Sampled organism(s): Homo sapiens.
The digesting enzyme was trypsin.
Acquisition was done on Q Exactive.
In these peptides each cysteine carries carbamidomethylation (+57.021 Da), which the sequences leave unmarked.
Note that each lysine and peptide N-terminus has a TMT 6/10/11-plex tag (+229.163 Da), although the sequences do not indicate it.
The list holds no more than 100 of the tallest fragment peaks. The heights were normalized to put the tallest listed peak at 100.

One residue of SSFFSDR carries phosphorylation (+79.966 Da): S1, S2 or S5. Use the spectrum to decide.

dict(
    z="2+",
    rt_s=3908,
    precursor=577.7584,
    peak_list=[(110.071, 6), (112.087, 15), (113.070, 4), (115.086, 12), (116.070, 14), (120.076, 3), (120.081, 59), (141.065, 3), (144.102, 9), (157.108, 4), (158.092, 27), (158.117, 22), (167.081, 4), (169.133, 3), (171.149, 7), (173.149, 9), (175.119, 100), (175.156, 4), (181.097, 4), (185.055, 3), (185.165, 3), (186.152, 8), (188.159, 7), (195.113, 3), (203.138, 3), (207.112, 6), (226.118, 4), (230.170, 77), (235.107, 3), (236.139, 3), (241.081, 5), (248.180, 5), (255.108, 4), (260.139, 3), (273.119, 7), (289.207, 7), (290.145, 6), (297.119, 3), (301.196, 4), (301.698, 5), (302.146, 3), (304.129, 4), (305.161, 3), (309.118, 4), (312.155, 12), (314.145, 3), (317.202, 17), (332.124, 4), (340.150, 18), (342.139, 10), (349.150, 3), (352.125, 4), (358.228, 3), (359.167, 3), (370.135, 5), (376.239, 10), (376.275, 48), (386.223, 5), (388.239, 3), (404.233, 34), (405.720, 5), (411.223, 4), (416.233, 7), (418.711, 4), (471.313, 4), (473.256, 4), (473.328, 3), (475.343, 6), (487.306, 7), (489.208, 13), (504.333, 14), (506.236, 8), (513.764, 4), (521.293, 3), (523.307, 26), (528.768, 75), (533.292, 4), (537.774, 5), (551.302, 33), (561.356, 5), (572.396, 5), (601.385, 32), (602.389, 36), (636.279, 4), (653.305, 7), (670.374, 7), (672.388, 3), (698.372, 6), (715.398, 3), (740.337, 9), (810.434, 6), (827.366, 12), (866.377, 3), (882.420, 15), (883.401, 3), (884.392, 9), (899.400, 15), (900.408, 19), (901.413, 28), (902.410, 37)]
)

With the modification on S5 there is a fit to b(2) at 404.233, b(3) at 551.302 and b(4) at 698.372; with it on S2 there is not. A fit to b(1) at 317.202, b(2) at 404.233 and b(3) at 551.302 is obtained with S5 and not with S1. It sits on S5: SSFFS(+79.97)DR.

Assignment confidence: 99%
Peak identities: [(175.12, "y(1) +R"), (290.15, "y(2) +D"), (317.20, "b(1) +S"), (404.23, "b(2) +S"), (551.30, "b(3) +F"), (698.37, "b(4) +F"), (157.11, "y(1)-H2O"), (158.09, "y(1)-NH3"), (273.12, "y(2)-NH3"), (359.17, "y(3)-H3PO4"), (506.24, "y(4)-H3PO4"), (653.31, "y(5)-H3PO4"), (740.34, "y(6)-H3PO4"), (386.22, "b(2)-H2O"), (533.29, "b(3)-H2O"), (882.42, "b(6)-H3PO4"), (289.21, "a(1)"), (376.24, "a(2)"), (523.31, "a(3)"), (670.37, "a(4)"), (528.77, "precursor-H3PO4++"), (112.09, "imm(R-NH3)"), (120.08, "imm(F)"), (230.17, "tag ion")]